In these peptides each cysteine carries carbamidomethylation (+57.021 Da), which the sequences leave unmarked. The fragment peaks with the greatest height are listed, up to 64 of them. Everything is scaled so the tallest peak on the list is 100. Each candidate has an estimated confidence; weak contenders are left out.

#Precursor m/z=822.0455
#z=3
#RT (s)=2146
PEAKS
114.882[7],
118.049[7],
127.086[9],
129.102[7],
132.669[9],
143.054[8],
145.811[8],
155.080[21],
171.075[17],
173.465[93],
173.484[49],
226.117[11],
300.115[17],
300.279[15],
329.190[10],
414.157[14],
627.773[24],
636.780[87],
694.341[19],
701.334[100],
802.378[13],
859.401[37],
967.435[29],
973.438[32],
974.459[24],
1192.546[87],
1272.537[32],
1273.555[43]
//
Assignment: GDTGPAGPKGEPGAP(ox)GENGTP(ox)GAMGPR (speculative)
Precursor neutral mass: 2463.115 Da
Fragment ions: int. GP-CO = 127.086 | int. GP = 155.080 | int. P(ox)G = 171.075 | int. GPA = 226.117 | int. P(ox)GE = 300.115 | y(3) = 329.190 | int. P(ox)GEN = 414.157 | y(13)-H2O++ = 627.773 | y(13)++ = 636.780 | y(7) = 701.334 | y(8) = 802.378 | y(9) = 859.401 | b(11) = 967.435 | y(10) = 973.438 | b(14) = 1192.546 | y(13) = 1272.537

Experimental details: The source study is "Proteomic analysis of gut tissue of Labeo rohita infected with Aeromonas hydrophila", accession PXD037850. The biological source of the sample is Labeo rohita. Digestion protease: trypsin. Setup: Orbitrap Fusion, HCD.